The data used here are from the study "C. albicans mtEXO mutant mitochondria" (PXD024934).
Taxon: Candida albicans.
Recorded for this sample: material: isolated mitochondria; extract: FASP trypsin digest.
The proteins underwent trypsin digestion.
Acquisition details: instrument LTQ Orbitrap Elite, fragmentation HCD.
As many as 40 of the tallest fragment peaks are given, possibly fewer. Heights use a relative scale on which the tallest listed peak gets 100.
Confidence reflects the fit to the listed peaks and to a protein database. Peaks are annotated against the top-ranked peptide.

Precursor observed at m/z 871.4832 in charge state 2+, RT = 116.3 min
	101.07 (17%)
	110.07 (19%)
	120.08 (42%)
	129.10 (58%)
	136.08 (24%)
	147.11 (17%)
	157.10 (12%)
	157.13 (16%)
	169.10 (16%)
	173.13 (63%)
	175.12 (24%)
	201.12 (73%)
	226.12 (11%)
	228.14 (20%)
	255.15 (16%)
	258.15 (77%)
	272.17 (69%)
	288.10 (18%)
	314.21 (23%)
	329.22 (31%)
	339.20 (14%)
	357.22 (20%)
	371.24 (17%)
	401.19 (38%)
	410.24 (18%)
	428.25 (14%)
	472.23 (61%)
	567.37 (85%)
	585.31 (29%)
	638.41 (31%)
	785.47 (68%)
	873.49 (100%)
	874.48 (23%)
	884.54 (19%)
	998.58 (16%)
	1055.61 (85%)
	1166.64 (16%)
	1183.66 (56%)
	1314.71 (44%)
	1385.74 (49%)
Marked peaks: 175.12: y1 +R | 272.17: y2 +P | 371.24: y3 +V | 567.37: y5 +PV | 638.41: y6 +A | 785.47: y7 +F | 884.54: y8 +V | 998.58: y9 +N | 1055.61: y10 +G | 1183.66: y11 +Q | 1314.71: y12 +M | 1385.74: y13 +A | 201.12: b2 +SL | 258.15: b3 +G | 357.22: b4 +V | 428.25: b5 +A | 255.15: y2-NH3 | 1166.64: y11-NH3 | 339.20: b4-H2O | 410.24: b5-H2O | 173.13: a2 | 329.22: a4 | 129.10: int(GV-CO) | 157.10: int(GV) | 169.10: int(AP) | 228.14: int(GVA) | 101.07: imm(Q) | 120.08: imm(F)
Candidate peptides:
* SLGVAMQGNVFAPVVPR (prob. 0.99)
Modified residues: none; Calculated monoisotopic mass: 1740.9345 Da; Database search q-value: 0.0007; Protein's organism: Candida albicans